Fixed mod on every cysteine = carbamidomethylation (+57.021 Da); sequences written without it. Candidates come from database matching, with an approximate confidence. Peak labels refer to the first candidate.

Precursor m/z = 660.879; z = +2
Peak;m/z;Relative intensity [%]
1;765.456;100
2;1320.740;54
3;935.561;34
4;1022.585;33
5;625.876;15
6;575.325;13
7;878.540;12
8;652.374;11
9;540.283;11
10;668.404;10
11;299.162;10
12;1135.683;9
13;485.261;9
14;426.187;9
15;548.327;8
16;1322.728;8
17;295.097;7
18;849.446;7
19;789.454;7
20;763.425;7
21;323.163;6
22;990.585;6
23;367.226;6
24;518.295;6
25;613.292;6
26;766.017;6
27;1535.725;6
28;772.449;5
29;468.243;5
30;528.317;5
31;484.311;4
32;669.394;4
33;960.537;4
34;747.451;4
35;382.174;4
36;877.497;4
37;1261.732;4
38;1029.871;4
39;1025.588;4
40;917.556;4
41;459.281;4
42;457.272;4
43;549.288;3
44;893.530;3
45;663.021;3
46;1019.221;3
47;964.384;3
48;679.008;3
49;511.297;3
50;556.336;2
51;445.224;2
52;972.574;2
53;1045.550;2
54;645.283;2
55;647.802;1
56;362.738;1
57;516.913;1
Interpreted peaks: y9-H2O++ at 459.28; p-NH3++ at 652.37; y6 at 668.40; y7-H2O at 747.45; y7 at 765.46; y8 at 878.54; y9-H2O at 917.56; y9 at 935.56; y10 at 1022.59; y11 at 1135.68
ID: ANLSGLPGHITLK
Confidence: 99%
Share of listed intensity explained: 43%
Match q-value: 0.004
Protein: LsmAD domain-containing protein (PDIGIT_LOCUS11403, A0A9W4ULP9)
Location: 113-125
Measured neutral mass: 1319.743 Da
Specificity: one end was not made by the enzyme
Order not fixed by the main ion series: A1-N2, G8-K13

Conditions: The sample was taken from Periconia digitata. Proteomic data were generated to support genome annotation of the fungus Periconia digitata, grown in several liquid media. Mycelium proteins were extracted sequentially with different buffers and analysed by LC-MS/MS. Conditions of this sample: strain: Y3 (CNCM I-4278); material: mycelium. Cleavage enzyme: trypsin. The instrument used was timsTOF Pro.